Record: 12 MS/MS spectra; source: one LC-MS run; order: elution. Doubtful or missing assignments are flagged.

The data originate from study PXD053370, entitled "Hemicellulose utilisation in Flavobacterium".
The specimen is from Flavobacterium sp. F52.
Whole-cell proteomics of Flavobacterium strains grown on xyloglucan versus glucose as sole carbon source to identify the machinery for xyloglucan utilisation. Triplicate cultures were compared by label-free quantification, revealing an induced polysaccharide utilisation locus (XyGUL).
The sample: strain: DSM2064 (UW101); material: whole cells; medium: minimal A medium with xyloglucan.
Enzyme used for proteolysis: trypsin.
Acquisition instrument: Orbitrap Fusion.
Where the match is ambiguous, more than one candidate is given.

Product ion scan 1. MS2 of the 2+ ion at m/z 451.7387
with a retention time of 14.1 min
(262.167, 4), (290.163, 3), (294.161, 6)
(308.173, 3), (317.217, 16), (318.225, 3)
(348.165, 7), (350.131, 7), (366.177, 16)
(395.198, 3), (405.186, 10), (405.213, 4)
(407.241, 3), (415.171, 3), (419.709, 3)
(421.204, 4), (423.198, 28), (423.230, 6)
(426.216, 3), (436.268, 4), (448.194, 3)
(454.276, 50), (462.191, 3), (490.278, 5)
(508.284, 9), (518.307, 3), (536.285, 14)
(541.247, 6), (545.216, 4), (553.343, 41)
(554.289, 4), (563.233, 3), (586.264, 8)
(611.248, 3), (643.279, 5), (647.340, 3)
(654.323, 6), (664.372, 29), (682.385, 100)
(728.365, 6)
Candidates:
1) GYEVHGIK (confidence 0.99)
Theoretical neutral mass: 901.4658 Da
Backbone bonds with an ion: 6 of 7
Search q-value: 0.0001
Observed mass: 901.463 Da
Interpreted peaks:
ion	m/z
y3	317.22
y4	454.28
y5	553.34
y6	682.39
y7 2+	423.23
b3	350.13
b5	586.26
b6	643.28
y4-H2O	436.27
y6-H2O	664.37
internal HGI	308.17
internal EVH-H2O	348.17
internal EVH	366.18
internal VHGI	407.24
internal EVHG	423.20

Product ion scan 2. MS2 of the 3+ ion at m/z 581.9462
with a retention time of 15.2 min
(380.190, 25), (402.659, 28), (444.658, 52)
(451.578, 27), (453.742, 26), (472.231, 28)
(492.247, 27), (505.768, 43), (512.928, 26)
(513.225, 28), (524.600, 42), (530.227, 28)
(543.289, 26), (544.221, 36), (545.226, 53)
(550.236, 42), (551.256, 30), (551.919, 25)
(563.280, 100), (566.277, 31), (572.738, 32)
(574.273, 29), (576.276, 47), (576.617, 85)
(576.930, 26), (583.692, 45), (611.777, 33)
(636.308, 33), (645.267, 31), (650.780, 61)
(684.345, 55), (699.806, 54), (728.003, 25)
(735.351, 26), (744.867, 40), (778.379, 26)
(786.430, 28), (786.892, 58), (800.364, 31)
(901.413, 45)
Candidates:
1) GDGFNKDSHEVNPISK (confidence 0.90)
Theoretical neutral mass: 1742.8224 Da
Backbone bonds with an ion: 7 of 15
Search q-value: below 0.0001
Observed mass: 1742.817 Da
Interpreted peaks:
ion	m/z
y7	786.43
y9 2+	505.77
y10 2+	563.28
y12 2+	684.35
y14 3+	524.60
b10 2+	544.22
b12 2+	650.78
y8-NH3 2+	453.74
b8-NH3 2+	402.66
p-NH3 3+	576.28

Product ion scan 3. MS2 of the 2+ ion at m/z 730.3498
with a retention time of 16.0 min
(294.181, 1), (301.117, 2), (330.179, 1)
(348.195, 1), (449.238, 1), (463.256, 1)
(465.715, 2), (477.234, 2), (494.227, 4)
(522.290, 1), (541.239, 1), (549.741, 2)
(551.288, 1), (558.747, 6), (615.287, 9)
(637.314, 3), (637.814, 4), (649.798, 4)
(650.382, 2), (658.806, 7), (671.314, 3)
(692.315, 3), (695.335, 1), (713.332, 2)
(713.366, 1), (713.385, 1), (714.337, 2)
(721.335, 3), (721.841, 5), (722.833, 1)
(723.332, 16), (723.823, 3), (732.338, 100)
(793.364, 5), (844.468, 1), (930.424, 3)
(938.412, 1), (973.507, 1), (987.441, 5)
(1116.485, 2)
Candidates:
1) ADNWEGHKEVFK (confidence 0.90)
Theoretical neutral mass: 1458.6892 Da
Backbone bonds with an ion: 7 of 11
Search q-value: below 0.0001
Observed mass: 1458.685 Da
Interpreted peaks:
ion	m/z
y2	294.18
y4	522.29
y5	650.38
y7	844.47
y8	973.51
y10 2+	637.31
b3	301.12
b8	938.41
p-NH3 2+	721.84
y10 2+ iso1	637.81

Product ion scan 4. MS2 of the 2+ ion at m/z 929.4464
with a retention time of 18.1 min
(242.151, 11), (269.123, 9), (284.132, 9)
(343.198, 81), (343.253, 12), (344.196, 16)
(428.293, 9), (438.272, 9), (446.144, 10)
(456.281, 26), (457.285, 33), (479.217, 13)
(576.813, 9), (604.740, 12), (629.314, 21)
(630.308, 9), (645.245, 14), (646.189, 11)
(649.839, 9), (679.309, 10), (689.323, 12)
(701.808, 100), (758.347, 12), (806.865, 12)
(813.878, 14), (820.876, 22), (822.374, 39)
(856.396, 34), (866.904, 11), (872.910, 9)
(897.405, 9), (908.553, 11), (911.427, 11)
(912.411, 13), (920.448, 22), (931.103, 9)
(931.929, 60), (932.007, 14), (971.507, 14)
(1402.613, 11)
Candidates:
1) TIQIPGSHHYNNDYAK (confidence 0.90)
Theoretical neutral mass: 1856.8806 Da
Backbone bonds with an ion: 6 of 15
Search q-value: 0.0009
Observed mass: 1856.878 Da
Interpreted peaks:
ion	m/z
y12	1402.61
y12 2+	701.81
y13 2+	758.35
y14 2+	822.37
b3	343.20
b4	456.28
b9	971.51
b14 2+	820.88
b15 2+	856.40
y4-NH3	479.22
y14-NH3 2+	813.88
b4-H2O	438.27
p-H2O 2+	920.45
internal IQ	242.15

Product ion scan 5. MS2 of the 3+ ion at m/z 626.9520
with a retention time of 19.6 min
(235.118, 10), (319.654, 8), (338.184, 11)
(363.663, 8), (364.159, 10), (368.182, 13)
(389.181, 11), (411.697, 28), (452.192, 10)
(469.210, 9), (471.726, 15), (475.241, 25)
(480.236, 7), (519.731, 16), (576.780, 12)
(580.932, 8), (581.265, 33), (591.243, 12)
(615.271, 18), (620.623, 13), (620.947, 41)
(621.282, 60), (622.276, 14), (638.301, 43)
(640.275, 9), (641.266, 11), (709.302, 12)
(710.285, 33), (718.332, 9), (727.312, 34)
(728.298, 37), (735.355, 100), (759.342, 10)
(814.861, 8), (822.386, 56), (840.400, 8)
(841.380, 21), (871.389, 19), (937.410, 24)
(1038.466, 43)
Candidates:
1) HPQYNSITDSPYHYR via the M+1 peak (confidence 0.90)
Theoretical neutral mass: 1876.8493 Da
Backbone bonds with an ion: 11 of 14
Observed mass: 1877.834 Da (M+1 peak)
Interpreted peaks:
ion	m/z
y2	338.18
y3	475.24
y4	638.30
y4 2+	319.65
y5	735.36
y5 2+	368.18
y6	822.39
y6 2+	411.70
y7	937.41
y7 2+	469.21
y8	1038.47
y8 2+	519.73
y14 3+	580.93
b2	235.12
b5	640.28
b6	727.31
b6 2+	364.16
b7	840.40
y4-NH3	621.28
y5-NH3	718.33
b5-H2O	622.28
b6-H2O	709.30
b6-NH3	710.29
p-H2O 3+	620.62
p-NH3 3+	620.95
internal PQY	389.18
y14 3+ iso1	581.27

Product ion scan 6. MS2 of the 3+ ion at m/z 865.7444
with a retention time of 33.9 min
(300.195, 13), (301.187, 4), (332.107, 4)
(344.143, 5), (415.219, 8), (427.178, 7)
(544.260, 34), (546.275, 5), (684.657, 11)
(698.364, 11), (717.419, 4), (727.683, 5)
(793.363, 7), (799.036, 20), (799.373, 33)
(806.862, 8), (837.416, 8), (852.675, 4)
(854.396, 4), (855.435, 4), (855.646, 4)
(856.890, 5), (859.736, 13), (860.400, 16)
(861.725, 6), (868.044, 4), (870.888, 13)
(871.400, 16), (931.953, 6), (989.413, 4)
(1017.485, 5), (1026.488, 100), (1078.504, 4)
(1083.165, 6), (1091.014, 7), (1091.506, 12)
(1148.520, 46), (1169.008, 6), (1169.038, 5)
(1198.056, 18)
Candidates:
1) SLVDEPTIQDEEEHQEGVINWK (confidence 0.90)
Theoretical neutral mass: 2594.2136 Da
Backbone bonds with an ion: 6 of 21
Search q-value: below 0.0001
Observed mass: 2594.211 Da
Interpreted peaks:
ion	m/z
y13 2+	806.86
y14 2+	870.89
y17 2+	1026.49
y18 2+	1091.01
y19 2+	1148.52
y20 2+	1198.06
y20 3+	799.04
b3	300.20
b4	415.22
b5	544.26
b8	855.44
y17-H2O 2+	1017.49
p-H2O 3+	859.74
internal VDE	344.14
y20 3+ iso1	799.37

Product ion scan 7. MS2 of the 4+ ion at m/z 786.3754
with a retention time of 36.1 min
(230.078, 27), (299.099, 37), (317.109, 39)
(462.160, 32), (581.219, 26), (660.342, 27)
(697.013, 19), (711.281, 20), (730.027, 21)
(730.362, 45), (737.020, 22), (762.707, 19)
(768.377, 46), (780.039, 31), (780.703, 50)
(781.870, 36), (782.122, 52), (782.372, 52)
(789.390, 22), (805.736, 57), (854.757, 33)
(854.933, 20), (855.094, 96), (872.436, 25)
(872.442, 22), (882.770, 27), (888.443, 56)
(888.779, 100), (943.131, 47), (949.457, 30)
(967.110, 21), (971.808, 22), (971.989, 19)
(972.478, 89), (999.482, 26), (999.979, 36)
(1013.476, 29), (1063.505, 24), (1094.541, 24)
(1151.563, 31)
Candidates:
1) NDSYTFLNTGSPHHVQIVDDLEHYNVK (confidence 0.99)
Theoretical neutral mass: 3141.4792 Da
Backbone bonds with an ion: 12 of 26
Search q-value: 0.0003
Observed mass: 3141.472 Da
Interpreted peaks:
ion	m/z
y5	660.34
y6	789.39
y14 2+	854.93
y16 2+	971.99
y19 2+	1094.54
y19 3+	730.03
y20 2+	1151.56
y21 3+	805.74
y22 3+	854.76
y23 3+	888.44
y25 3+	971.81
b2	230.08
b3	317.11
b5	581.22
b19 2+	1063.51
b3-H2O	299.10
b4-H2O	462.16
p-H2O 4+	781.87
p-NH3 4+	782.12
y19 3+ iso1	730.36
p-NH3 4+ iso1	782.37
y22 3+ iso1	855.09
y23 3+ iso1	888.78

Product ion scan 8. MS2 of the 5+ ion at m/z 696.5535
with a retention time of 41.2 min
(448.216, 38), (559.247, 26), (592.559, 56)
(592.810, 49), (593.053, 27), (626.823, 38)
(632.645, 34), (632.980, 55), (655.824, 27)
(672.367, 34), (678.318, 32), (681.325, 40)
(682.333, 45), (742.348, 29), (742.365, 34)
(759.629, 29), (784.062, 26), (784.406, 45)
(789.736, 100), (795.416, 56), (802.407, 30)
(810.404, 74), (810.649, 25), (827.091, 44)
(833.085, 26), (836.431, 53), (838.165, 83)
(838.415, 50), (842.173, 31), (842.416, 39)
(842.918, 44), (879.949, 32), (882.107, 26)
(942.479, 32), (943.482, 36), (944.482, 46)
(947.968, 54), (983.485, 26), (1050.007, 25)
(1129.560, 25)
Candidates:
1) IQGFKDFFEPYLVHSFTIGHAGSDISHLTSK (confidence 0.60)
2) something else (confidence 0.40)
Observed mass: 3477.731 Da
Interpreted peaks:
ion	m/z
y6	672.37
y12 2+	626.82
y18 2+	947.97
y22 3+	789.74
b7	836.43
b8	983.49
b11-NH3 2+	678.32
b13-NH3 2+	784.41
internal GFKD	448.22

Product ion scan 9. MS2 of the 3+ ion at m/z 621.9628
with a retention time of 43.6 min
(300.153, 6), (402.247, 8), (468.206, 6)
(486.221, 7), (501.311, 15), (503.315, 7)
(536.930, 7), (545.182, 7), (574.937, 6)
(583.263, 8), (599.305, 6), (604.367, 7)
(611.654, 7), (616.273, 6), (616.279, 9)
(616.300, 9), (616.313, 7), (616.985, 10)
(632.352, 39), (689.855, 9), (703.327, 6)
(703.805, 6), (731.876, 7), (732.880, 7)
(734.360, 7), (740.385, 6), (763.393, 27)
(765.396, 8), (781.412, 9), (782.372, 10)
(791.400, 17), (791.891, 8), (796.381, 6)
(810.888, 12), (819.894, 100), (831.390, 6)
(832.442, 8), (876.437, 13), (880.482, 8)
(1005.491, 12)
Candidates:
1) GMEGLEEINQMMVNLR (confidence 0.90)
Theoretical neutral mass: 1862.8689 Da
Backbone bonds with an ion: 5 of 15
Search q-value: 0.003
Observed mass: 1862.867 Da
Interpreted peaks:
ion	m/z
y3	402.25
y4	501.31
y5	632.35
y6	763.39
y8	1005.49
internal EGL	300.15
internal EEIN	486.22

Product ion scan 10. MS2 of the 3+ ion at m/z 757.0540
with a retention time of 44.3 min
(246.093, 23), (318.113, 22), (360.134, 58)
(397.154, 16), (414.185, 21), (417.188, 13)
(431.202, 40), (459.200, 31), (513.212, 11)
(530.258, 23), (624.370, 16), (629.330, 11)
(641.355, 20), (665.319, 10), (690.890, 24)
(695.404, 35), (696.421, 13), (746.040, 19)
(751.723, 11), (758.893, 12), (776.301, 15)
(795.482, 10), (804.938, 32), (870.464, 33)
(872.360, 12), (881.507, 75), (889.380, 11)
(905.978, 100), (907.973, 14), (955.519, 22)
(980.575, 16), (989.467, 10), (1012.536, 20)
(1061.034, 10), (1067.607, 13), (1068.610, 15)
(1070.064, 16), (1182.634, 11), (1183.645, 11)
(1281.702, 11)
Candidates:
1) MNNVAMDIVVDSVSVATTFKK (confidence 0.99)
Theoretical neutral mass: 2268.1494 Da
Backbone bonds with an ion: 14 of 20
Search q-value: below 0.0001
Observed mass: 2268.140 Da
Interpreted peaks:
ion	m/z
y5	624.37
y6	695.40
y8	881.51
y9	980.58
y10	1067.61
y11	1182.63
y12	1281.70
y12 2+	641.36
y13 2+	690.89
y15 2+	804.94
y16 2+	870.46
y17 2+	905.98
y18 2+	955.52
y19 2+	1012.54
b2	246.09
b3	360.13
b4	459.20
b7	776.30
b8	889.38
y20-NH3 2+	1061.03
b5-NH3	513.21
b8-NH3	872.36
internal AMD	318.11
y10 iso1	1068.61
y11 iso1	1183.65

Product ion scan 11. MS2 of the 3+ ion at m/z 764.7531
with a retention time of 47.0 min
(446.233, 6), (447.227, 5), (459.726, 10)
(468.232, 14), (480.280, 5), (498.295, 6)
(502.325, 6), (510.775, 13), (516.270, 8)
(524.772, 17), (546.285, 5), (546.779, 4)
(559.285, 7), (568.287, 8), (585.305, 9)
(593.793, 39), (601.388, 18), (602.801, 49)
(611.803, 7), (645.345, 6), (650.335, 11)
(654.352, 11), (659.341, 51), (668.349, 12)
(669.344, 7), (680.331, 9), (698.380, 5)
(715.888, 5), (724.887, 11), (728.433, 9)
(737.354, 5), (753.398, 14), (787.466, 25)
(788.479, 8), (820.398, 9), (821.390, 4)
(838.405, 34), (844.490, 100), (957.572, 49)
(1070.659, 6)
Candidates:
1) ETAHQIGTPLSSLIGWVEILK (confidence 0.99)
Theoretical neutral mass: 2291.2525 Da
Backbone bonds with an ion: 12 of 20
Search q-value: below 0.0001
Observed mass: 2291.237 Da
Interpreted peaks:
ion	m/z
y4	502.33
y5	601.39
y6	787.47
y7	844.49
y8	957.57
y9	1070.66
b6	680.33
b7	737.35
b8	838.41
b9 2+	468.23
b10 2+	524.77
b11 2+	568.29
b12 2+	611.80
b13 2+	668.35
b14 2+	724.89
b15 2+	753.40
b8-H2O	820.40
b11-H2O 2+	559.29
b12-H2O 2+	602.80
b13-H2O 2+	659.34
b14-H2O 2+	715.89

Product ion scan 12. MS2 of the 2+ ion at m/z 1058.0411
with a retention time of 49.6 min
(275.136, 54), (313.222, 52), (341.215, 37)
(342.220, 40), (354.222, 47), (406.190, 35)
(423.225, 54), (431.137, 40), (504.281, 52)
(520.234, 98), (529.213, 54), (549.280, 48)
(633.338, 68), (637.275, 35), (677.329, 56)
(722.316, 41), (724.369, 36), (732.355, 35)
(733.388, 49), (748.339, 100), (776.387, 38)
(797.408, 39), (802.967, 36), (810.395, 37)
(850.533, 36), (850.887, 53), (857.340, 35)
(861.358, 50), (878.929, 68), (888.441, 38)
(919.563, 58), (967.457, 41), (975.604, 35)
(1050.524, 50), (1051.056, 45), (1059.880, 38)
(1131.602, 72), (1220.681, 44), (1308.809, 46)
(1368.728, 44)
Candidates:
1) LNIYEDFAETASIILTSSK (confidence 0.90)
Theoretical neutral mass: 2114.0783 Da
Backbone bonds with an ion: 5 of 18
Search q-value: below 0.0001
Observed mass: 2114.068 Da
Interpreted peaks:
ion	m/z
y9	919.56
y12	1220.68
b3	341.22
b4	504.28
b6	748.34
y14-NH3 2+	733.39
y15-H2O 2+	797.41
y16-H2O 2+	878.93
a3	313.22